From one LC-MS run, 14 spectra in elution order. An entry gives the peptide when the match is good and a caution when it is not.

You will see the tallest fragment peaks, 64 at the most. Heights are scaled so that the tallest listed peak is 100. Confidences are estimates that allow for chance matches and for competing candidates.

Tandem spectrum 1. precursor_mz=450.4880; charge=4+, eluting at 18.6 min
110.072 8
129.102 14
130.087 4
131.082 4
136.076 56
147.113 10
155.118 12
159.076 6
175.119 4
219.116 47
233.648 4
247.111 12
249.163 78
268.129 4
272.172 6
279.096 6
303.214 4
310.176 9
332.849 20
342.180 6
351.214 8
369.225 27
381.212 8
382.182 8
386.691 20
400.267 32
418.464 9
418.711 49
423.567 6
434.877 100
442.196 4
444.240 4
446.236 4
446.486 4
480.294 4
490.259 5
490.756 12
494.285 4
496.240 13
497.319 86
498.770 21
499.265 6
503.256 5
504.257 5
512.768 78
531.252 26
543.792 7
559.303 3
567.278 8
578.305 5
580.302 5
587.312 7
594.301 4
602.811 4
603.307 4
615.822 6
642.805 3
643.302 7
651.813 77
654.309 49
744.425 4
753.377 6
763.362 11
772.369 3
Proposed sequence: no peptide assigned

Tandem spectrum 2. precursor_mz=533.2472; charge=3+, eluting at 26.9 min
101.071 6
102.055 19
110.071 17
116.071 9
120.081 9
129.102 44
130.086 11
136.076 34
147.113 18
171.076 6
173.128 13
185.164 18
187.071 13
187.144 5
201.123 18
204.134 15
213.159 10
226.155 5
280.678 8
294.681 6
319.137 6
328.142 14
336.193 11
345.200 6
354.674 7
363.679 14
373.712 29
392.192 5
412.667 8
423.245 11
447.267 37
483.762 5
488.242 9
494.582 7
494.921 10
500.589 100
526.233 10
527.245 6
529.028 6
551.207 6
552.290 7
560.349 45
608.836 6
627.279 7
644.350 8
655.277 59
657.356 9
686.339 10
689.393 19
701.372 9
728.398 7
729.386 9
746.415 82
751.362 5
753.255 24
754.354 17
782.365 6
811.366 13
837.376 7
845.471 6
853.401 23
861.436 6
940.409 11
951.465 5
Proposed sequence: GGS[Phospho]RGEEVGELSRGK
Estimated confidence: very likely, 90%
PTMs: phosphorylation on S3; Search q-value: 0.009; Species: Homo sapiens
Ions assigned: [(102.055, "imm(E)"), (129.102, "y1-H2O"), (130.086, "y1-NH3"), (147.113, "y1"), (173.128, "int(LS-CO)"), (187.071, "int(GE)"), (201.123, "int(LS)"), (204.134, "y2"), (280.678, "y5²⁺"), (328.142, "b7-H3PO4²⁺"), (336.193, "y6-H2O²⁺"), (345.200, "y6²⁺"), (373.712, "y7²⁺"), (423.245, "y8²⁺"), (447.267, "y4"), (500.589, "precursor-H3PO4³⁺"), (526.233, "b6-H3PO4"), (527.245, "precursor-H2O³⁺"), (552.290, "y10²⁺"), (560.349, "y5"), (655.277, "b7-H3PO4"), (689.393, "y6"), (728.398, "y7-H2O"), (729.386, "y7-NH3"), (746.415, "y7"), (753.255, "b7"), (754.354, "b8-H3PO4"), (811.366, "b9-H3PO4"), (940.409, "b10-H3PO4")]

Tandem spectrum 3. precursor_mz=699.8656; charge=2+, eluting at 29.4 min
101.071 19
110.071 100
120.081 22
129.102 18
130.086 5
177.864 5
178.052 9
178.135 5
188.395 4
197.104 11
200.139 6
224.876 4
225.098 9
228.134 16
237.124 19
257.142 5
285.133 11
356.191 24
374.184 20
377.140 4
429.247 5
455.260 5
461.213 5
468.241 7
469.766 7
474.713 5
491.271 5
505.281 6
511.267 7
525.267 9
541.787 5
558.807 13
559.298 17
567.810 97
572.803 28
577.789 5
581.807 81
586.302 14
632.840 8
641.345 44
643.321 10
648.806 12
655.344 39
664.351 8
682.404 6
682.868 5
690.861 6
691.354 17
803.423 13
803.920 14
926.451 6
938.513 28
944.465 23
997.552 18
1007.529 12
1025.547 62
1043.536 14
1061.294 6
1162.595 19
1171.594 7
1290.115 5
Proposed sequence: LNQVARQQSHFA
Estimated confidence: near certain, 99%
PTMs: none; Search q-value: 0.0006; Species: Homo sapiens
Ions assigned: [(101.071, "imm(Q)"), (110.071, "imm(H)"), (120.081, "imm(F)"), (197.104, "int(SH-CO)"), (200.139, "a2"), (225.098, "int(SH)"), (228.134, "b2"), (237.124, "y2"), (285.133, "int(HF)"), (356.191, "b3"), (374.184, "y3"), (455.260, "b4"), (461.213, "y4"), (469.766, "b8²⁺"), (572.803, "b10-H2O²⁺"), (577.789, "y10-NH3²⁺"), (581.807, "b10²⁺"), (586.302, "y10²⁺"), (643.321, "y11²⁺"), (655.344, "b11²⁺"), (682.404, "b6"), (690.861, "precursor-H2O²⁺"), (691.354, "precursor-NH3²⁺"), (926.451, "y8-H2O"), (938.513, "b8"), (944.465, "y8"), (997.552, "a9"), (1007.529, "b9-H2O"), (1025.547, "b9"), (1043.536, "y9"), (1162.595, "b10"), (1171.594, "y10")]

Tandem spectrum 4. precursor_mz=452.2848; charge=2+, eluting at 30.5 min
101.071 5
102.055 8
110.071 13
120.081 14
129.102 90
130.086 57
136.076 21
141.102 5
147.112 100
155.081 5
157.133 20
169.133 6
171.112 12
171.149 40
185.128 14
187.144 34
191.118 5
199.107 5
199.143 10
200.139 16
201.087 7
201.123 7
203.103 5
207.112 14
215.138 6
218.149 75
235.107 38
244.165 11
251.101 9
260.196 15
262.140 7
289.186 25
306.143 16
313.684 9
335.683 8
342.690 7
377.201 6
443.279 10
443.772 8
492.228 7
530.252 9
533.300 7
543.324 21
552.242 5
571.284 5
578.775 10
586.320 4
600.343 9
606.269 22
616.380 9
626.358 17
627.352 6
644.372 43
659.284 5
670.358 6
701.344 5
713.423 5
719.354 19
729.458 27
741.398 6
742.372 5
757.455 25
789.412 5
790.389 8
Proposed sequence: RVSSLTLK
Estimated confidence: toss-up, 50%
Alternative assignments: anything else (toss-up, 50%)
Ions assigned: [(129.102, "y1-H2O"), (130.086, "y1-NH3"), (147.112, "y1"), (207.112, "b4-NH3²⁺"), (260.196, "y2"), (313.684, "b6-H2O²⁺"), (443.279, "precursor-H2O²⁺"), (443.772, "precursor-NH3²⁺"), (543.324, "b5"), (616.380, "a6"), (626.358, "b6-H2O"), (644.372, "b6"), (729.458, "a7"), (757.455, "b7")]

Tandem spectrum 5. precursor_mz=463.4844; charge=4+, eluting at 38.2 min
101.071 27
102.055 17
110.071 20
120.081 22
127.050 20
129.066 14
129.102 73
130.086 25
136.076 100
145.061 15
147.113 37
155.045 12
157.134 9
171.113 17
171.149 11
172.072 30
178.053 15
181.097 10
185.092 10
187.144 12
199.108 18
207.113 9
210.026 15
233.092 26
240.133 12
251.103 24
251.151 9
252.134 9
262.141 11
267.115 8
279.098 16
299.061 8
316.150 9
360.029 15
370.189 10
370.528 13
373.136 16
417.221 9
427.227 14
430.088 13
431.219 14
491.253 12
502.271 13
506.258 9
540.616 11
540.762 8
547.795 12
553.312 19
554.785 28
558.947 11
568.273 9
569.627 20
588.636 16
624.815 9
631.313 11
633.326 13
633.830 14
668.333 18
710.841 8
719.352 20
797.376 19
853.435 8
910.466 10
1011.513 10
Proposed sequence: GNLGAGN[Deamidated]GNLQGPRHMQK isolated at M+1
Estimated confidence: very likely, 85%
Alternative assignments: anything else (long shot, 15%)
PTMs: deamidation on N7; Species: Homo sapiens
Ions assigned: [(101.071, "imm(Q)"), (110.071, "imm(H)"), (129.102, "y1-H2O"), (130.086, "y1-NH3"), (147.113, "y1"), (155.045, "b2-NH3"), (172.072, "b2"), (427.227, "y7²⁺"), (491.253, "y8²⁺"), (547.795, "y9²⁺"), (624.815, "y11-NH3²⁺"), (633.326, "y11²⁺"), (633.830, "y11²⁺ isotope"), (710.841, "y13-NH3²⁺"), (719.352, "y13²⁺"), (853.435, "y7")]

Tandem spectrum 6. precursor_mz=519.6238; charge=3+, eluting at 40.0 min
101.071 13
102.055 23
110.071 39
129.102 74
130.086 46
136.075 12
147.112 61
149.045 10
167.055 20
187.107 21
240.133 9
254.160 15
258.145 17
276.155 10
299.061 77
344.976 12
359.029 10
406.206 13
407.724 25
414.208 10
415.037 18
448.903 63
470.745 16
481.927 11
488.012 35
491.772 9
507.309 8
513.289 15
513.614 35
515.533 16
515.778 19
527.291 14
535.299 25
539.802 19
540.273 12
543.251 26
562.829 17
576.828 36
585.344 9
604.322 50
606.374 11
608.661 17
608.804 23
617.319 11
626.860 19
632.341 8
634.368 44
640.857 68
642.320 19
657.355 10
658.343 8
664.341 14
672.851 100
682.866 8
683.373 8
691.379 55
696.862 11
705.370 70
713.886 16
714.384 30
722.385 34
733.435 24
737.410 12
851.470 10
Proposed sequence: RQEEVLARAVQEK isolated at M+1
Estimated confidence: near certain, 99%
PTMs: none; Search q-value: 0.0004; Species: Homo sapiens
Ions assigned: [(101.071, "imm(Q)"), (102.055, "imm(E)"), (129.102, "y1-H2O"), (130.086, "y1-NH3"), (147.112, "y1"), (258.145, "y2-H2O"), (276.155, "y2"), (414.208, "b3"), (491.772, "b8²⁺"), (507.309, "y9²⁺"), (513.289, "precursor-H2O³⁺"), (513.614, "precursor-NH3³⁺"), (527.291, "b9²⁺"), (543.251, "b4"), (562.829, "y10-H2O²⁺"), (576.828, "b10²⁺"), (632.341, "b11-NH3²⁺"), (640.857, "b11²⁺"), (642.320, "b5"), (691.379, "y12-H2O²⁺"), (696.862, "b12-NH3²⁺"), (705.370, "b12²⁺")]

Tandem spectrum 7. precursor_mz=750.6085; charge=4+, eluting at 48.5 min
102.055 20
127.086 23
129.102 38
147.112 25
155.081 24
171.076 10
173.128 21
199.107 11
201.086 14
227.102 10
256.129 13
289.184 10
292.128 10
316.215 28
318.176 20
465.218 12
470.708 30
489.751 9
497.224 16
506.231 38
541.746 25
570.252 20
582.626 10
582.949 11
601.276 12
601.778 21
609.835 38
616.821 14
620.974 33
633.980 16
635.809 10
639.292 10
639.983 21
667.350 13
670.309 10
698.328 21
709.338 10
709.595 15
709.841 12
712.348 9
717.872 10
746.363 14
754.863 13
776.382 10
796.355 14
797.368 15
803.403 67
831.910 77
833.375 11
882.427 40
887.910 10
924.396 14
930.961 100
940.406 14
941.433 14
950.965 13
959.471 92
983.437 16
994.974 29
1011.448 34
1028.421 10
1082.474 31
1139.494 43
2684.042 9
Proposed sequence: GERGPP[Oxidation]GESGAAGPTGPIGSRGPSGPP[Oxidation]GPDGNK
Estimated confidence: long shot, 35%
Alternative assignments: anything else (likely, 65%)
Ions assigned: [(102.055, "imm(E)"), (127.086, "int(GP-CO)"), (129.102, "y1-H2O"), (147.112, "y1"), (155.081, "int(GP)"), (171.076, "int(P[Oxidation]G)"), (199.107, "int(PT)"), (256.129, "int(GPT)"), (318.176, "y3"), (470.708, "b10²⁺"), (497.224, "b11-H2O²⁺"), (506.231, "b11²⁺"), (541.746, "b12²⁺"), (570.252, "b13²⁺"), (620.974, "y20³⁺"), (639.983, "y21³⁺"), (698.328, "y15²⁺"), (746.363, "precursor-NH3⁴⁺"), (754.863, "y16²⁺"), (796.355, "b8"), (797.368, "y8"), (803.403, "y17²⁺"), (831.910, "y18²⁺"), (882.427, "y19²⁺"), (924.396, "y10-NH3"), (930.961, "y20²⁺"), (940.406, "b10"), (941.433, "y10"), (950.965, "y21-NH3²⁺"), (959.471, "y21²⁺"), (994.974, "y22²⁺"), (1011.448, "b11"), (1082.474, "b12"), (1139.494, "b13")]

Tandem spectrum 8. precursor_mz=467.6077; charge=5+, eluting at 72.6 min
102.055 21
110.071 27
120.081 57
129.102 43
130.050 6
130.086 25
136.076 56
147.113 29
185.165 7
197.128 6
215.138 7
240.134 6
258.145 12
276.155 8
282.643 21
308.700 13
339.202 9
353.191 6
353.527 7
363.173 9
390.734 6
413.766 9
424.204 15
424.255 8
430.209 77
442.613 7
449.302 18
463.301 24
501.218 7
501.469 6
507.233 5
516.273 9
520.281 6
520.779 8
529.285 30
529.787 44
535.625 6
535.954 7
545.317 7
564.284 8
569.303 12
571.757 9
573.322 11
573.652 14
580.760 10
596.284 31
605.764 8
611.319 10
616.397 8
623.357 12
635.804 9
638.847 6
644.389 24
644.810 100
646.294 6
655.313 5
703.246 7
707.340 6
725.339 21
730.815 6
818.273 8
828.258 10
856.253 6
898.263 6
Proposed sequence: NDC[Carbamidomethyl]HFEELPC[Carbamidomethyl]VRPDC[Carbamidomethyl]KEK isolated at M+1
Estimated confidence: very likely, 90%
PTMs: carbamidomethylation on C3, carbamidomethylation on C10 and carbamidomethylation on C15; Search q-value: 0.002; Species: Homo sapiens
Ions assigned: [(102.055, "imm(E)"), (110.071, "imm(H)"), (120.081, "imm(F)"), (129.102, "y1-H2O"), (130.086, "y1-NH3"), (147.113, "y1"), (258.145, "y2-H2O"), (276.155, "y2"), (282.643, "y4²⁺"), (430.209, "y10³⁺"), (516.273, "y8²⁺"), (564.284, "y4"), (596.284, "y9²⁺"), (635.804, "y10-H2O²⁺"), (644.810, "y10²⁺"), (725.339, "int(PC[Carbamidomethyl]VRPD)")]

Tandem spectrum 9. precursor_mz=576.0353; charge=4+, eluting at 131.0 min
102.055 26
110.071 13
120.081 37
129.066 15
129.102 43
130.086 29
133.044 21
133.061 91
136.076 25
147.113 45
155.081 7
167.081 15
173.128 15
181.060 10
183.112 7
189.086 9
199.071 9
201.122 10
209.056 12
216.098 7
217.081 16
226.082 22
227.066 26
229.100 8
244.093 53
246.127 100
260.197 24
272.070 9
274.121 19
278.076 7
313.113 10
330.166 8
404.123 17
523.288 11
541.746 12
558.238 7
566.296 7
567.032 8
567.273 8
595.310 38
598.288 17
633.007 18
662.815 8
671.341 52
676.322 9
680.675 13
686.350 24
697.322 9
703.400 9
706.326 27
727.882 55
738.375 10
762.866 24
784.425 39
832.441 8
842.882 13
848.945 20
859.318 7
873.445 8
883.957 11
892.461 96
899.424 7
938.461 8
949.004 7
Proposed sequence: DQC[Carbamidomethyl]ISELISRHEEESNILK isolated at M+1
Estimated confidence: near certain, 99%
PTMs: carbamidomethylation on C3; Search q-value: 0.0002; Species: Homo sapiens
Ions assigned: [(102.055, "imm(E)"), (110.071, "imm(H)"), (129.102, "y1-H2O"), (130.086, "y1-NH3"), (133.044, "imm(C(cam))"), (147.113, "y1"), (173.128, "int(IS-CO)"), (183.112, "int(IS-H2O)"), (189.086, "int(SE-CO)"), (199.071, "int(SE-H2O)"), (201.122, "int(IS)"), (216.098, "a2"), (217.081, "int(SE)"), (226.082, "b2-H2O"), (227.066, "b2-NH3"), (244.093, "b2"), (246.127, "int(C[Carbamidomethyl]I-CO)"), (260.197, "y2"), (274.121, "int(C[Carbamidomethyl]I)"), (330.166, "int(ISE)"), (404.123, "b3"), (523.288, "y13³⁺"), (566.296, "y14³⁺"), (595.310, "y15³⁺"), (633.007, "y16³⁺"), (671.341, "y11²⁺"), (686.350, "y17³⁺"), (703.400, "y6"), (727.882, "y12²⁺"), (784.425, "y13²⁺"), (832.441, "y7"), (848.945, "y14²⁺"), (892.461, "y15²⁺"), (949.004, "y16²⁺")]

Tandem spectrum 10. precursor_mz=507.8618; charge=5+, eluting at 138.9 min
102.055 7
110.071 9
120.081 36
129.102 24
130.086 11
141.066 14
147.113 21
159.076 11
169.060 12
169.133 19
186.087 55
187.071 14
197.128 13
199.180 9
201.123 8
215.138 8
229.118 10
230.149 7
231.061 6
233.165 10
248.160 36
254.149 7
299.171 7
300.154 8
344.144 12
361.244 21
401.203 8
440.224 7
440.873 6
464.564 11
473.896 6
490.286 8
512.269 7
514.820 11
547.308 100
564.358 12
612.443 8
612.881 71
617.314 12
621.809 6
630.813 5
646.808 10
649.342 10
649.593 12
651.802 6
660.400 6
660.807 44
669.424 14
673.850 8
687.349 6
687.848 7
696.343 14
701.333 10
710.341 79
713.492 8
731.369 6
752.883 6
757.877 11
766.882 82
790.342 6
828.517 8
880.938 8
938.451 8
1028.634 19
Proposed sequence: ADIDHHTPRNYVLIDDIGEITK
Estimated confidence: near certain, 99%
PTMs: none; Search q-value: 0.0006; Species: Homo sapiens
Ions assigned: [(102.055, "imm(E)"), (110.071, "imm(H)"), (129.102, "y1-H2O"), (130.086, "y1-NH3"), (147.113, "y1"), (159.076, "a2"), (169.060, "b2-H2O"), (187.071, "b2"), (197.128, "int(IT-H2O)"), (201.123, "int(DI-CO)"), (215.138, "int(IT)"), (229.118, "int(DI)"), (230.149, "y2-H2O"), (231.061, "int(DD)"), (248.160, "y2"), (300.154, "b3"), (344.144, "int(DID)"), (361.244, "y3"), (401.203, "int(GEIT)"), (440.873, "b11³⁺"), (473.896, "b12³⁺"), (490.286, "y4"), (547.308, "y5"), (651.802, "b11-H2O²⁺"), (660.807, "b11²⁺"), (701.333, "b12-H2O²⁺"), (710.341, "b12²⁺"), (757.877, "b13-H2O²⁺"), (766.882, "b13²⁺"), (790.342, "b7"), (880.938, "b15²⁺"), (938.451, "b16²⁺")]

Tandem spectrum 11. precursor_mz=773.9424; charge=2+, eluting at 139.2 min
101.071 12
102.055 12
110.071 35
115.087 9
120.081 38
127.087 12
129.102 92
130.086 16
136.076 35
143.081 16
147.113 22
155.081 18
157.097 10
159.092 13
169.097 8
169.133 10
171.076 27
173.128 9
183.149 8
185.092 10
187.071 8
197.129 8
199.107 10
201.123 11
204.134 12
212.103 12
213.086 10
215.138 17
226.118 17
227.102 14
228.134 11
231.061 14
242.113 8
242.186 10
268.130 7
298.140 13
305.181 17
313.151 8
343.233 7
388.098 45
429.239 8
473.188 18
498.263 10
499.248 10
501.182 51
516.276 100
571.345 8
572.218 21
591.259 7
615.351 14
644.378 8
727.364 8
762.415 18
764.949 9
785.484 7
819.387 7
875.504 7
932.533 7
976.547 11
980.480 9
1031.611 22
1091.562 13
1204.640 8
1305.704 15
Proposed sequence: KLTLDTIFVPNTGK
Estimated confidence: near certain, 99%
PTMs: none; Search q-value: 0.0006; Species: Homo sapiens
Ions assigned: [(120.081, "imm(F)"), (129.102, "y1-H2O"), (130.086, "y1-NH3"), (147.113, "y1"), (204.134, "y2"), (242.186, "b2"), (305.181, "y3"), (313.151, "int(PNT)"), (343.233, "b3"), (498.263, "y5-H2O"), (499.248, "y5-NH3"), (516.276, "y5"), (571.345, "b5"), (615.351, "y6"), (762.415, "y7"), (764.949, "precursor-H2O²⁺"), (785.484, "b7"), (875.504, "y8"), (976.547, "y9"), (1031.611, "b9"), (1091.562, "y10"), (1305.704, "y12")]

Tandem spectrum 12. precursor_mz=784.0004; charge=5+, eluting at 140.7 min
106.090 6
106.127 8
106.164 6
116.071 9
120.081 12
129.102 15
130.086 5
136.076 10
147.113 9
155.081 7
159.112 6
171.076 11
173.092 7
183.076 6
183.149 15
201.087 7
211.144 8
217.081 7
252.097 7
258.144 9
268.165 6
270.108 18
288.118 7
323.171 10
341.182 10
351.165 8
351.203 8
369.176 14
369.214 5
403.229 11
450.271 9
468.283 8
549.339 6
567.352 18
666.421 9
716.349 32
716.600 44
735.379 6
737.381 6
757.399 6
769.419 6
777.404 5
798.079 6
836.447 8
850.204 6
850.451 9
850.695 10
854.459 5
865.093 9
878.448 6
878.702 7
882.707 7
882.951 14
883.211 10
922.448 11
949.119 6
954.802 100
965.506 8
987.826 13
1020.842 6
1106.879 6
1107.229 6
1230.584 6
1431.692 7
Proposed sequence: EASVPLGTVVVPGDSDLELC[Carbamidomethyl]RAHIERLQQEPDGAGAK isolated at M+2
Estimated confidence: very likely, 90%
PTMs: carbamidomethylation on C20; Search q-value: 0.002; Species: Homo sapiens
Ions assigned: [(129.102, "y1-H2O"), (130.086, "y1-NH3"), (147.113, "y1"), (173.092, "a2"), (183.076, "b2-H2O"), (201.087, "b2"), (258.144, "y3-NH3"), (268.165, "int(PLG)"), (270.108, "b3-H2O"), (288.118, "b3"), (369.176, "b4-H2O"), (369.214, "int(PLGT)"), (403.229, "y5"), (468.283, "int(PLGTV)"), (567.352, "int(PLGTVV)"), (737.381, "b8-H2O"), (836.447, "b9-H2O"), (854.459, "b9"), (865.093, "y23³⁺"), (922.448, "y25³⁺"), (954.802, "y26³⁺"), (987.826, "y27³⁺"), (1020.842, "y28³⁺"), (1431.692, "y26²⁺")]

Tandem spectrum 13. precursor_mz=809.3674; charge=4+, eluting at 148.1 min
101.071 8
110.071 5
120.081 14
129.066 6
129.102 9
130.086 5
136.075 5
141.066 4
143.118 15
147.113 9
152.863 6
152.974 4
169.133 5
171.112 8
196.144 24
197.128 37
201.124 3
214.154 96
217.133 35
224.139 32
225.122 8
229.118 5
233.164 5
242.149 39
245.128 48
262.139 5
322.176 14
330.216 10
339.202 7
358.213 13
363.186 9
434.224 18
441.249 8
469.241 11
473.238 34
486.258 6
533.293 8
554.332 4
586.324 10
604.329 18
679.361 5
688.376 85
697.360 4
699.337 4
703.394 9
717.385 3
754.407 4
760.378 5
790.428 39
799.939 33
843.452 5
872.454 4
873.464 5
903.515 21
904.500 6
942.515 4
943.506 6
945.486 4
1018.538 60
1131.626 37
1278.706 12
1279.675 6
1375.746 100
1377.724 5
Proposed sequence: QFNRDVLDC[Carbamidomethyl]VVDEMDFSSMDLDDALRK isolated at M+1
Estimated confidence: toss-up, 50%
Alternative assignments: anything else (toss-up, 50%)
Ions assigned: [(101.071, "a1"), (120.081, "imm(F)"), (129.102, "y1-H2O"), (130.086, "y1-NH3"), (147.113, "y1"), (699.337, "y12²⁺"), (717.385, "y6"), (760.378, "b6"), (873.464, "b7"), (945.486, "y8")]

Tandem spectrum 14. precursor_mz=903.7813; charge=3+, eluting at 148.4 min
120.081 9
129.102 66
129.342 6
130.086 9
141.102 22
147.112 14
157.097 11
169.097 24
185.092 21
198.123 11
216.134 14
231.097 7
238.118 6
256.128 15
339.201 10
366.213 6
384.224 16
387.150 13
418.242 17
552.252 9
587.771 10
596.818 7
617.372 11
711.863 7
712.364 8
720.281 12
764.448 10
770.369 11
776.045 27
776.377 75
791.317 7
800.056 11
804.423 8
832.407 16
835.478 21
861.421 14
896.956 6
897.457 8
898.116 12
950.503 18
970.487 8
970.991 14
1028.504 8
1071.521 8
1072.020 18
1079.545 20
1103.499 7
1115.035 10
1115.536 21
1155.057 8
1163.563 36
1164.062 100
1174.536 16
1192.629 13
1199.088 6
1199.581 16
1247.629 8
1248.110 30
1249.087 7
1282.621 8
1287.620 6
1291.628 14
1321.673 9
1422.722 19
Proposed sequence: unknown

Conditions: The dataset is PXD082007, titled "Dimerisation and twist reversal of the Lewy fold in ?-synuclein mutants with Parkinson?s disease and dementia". The biological material was derived from Homo sapiens. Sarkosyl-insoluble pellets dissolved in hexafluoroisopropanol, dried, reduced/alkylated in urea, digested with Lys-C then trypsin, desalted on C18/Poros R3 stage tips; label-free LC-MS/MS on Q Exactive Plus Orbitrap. Recorded for this sample: material: brain; extract: sarkosyl-insoluble fraction; method: label-free LC-MS/MS, Q Exactive Plus. Proteolytic enzyme: trypsin. The experiment used HCD for fragmentation.